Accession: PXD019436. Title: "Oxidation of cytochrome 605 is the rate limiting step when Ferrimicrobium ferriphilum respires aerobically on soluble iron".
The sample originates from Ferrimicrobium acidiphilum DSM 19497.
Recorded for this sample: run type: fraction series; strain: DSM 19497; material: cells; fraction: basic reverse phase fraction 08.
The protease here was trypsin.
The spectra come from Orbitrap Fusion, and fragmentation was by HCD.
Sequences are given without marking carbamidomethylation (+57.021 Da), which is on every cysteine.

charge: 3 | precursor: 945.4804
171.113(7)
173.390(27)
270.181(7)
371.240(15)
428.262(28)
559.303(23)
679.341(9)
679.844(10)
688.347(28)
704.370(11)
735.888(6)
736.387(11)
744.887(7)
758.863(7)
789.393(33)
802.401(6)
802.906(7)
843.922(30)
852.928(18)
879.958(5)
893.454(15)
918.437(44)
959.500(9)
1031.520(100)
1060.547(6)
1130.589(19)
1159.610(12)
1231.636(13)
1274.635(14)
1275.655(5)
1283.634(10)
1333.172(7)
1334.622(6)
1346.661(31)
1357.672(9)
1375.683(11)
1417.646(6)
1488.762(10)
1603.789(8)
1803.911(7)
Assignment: AVVYDRPGTTVDTIDTVIETEMGPVR [firm, 99%]
Molecular formula: C122H200N32O43S
Calculated mass: 2833.4168 Da
Matched intensity: 87%
Cleavages seen: 18 of 25
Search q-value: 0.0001
Protein match: GTPase Der (der, A0A0D8FRW3)
Residues: 228-253
Taxon: Ferrimicrobium acidiphilum
Identified fragments: 1031.520 -> y_9, 918.437 -> y_8, 789.393 -> y_7, 1346.661 -> y_12, 843.922 -> b_16-H2O²⁺, 428.262 -> y_4, 688.347 -> y_6, 559.303 -> y_5, 1130.589 -> y_10, 852.928 -> b_16²⁺, 371.240 -> y_3, 893.454 -> b_17-H2O²⁺, 1274.635 -> b_12, 1231.636 -> y_11, 1159.610 -> b_11, 704.370 -> b_6, 1375.683 -> b_13, 1488.762 -> b_14, 679.844 -> b_13-H2O²⁺+i, 1357.672 -> b_13-H2O, 959.500 -> b_9, 679.341 -> b_13-H2O²⁺, 1603.789 -> b_15, 1803.911 -> b_17, 171.113 -> b_2, 802.906 -> b_15²⁺+i, 744.887 -> b_14²⁺, 270.181 -> b_3, 802.401 -> b_15²⁺, 735.888 -> b_14-H2O²⁺, 1060.547 -> b_10